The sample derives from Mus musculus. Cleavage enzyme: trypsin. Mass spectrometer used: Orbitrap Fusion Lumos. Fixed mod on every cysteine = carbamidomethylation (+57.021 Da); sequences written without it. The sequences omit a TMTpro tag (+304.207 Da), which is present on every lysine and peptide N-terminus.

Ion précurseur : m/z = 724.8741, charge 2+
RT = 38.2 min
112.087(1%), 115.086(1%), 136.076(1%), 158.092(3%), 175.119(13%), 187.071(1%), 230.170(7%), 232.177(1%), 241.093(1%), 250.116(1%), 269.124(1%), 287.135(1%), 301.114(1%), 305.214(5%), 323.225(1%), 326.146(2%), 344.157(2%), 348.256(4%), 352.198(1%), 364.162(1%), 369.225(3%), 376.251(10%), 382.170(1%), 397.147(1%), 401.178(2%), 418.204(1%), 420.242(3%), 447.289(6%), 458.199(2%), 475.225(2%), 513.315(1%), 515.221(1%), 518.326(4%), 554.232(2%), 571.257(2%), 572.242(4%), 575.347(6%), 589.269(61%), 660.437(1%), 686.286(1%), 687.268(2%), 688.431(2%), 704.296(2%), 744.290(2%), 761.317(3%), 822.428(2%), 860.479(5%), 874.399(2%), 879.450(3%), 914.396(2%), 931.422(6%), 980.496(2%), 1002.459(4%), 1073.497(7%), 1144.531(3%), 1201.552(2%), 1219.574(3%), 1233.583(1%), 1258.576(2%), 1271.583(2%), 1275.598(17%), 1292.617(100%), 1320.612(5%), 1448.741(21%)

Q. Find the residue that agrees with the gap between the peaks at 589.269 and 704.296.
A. A gap of 115.027 fits aspartate (D), residue mass 115.027.

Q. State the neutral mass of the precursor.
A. 1447.734 Da, found by subtracting 1.00728 from the m/z and multiplying the difference by 2.

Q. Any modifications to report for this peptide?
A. Modifications to report: none.

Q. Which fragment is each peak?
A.
112.087 → imm. R-NH3
158.092 → y1-NH3
175.119 → y1
187.071 → internal-GE
287.135 → y2-NH3
301.114 → internal-GGGE
305.214 → cleaved tag
344.157 → y3-NH3
348.256 → a1
376.251 → b1
401.178 → y4-NH3
418.204 → y4
447.289 → b2
458.199 → y5-NH3
475.225 → y5
515.221 → y6-NH3
518.326 → b3
571.257 → y7-H2O
572.242 → y7-NH3
575.347 → b4
589.269 → y7
660.437 → a5
686.286 → y8-H2O
687.268 → y8-NH3
688.431 → b5
704.296 → y8
744.290 → y9-NH3
761.317 → y9
860.479 → b7
874.399 → y10
914.396 → y11-NH3
931.422 → y11
1002.459 → y12
1073.497 → y13
1448.741 → prec

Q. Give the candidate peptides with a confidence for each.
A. AAAGLGDGGGGGER
P(correct): 0.99

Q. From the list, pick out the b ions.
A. b1, b2, b3, b4, b5 and b7.

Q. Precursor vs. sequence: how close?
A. The error is -0.2 ppm, given a calculated m/z of 724.8743.

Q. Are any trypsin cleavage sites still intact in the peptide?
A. There are none.

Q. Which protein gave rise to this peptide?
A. RUN and FYVE domain-containing protein 1 (Rufy1, Q8BIJ7), residues 93 to 106.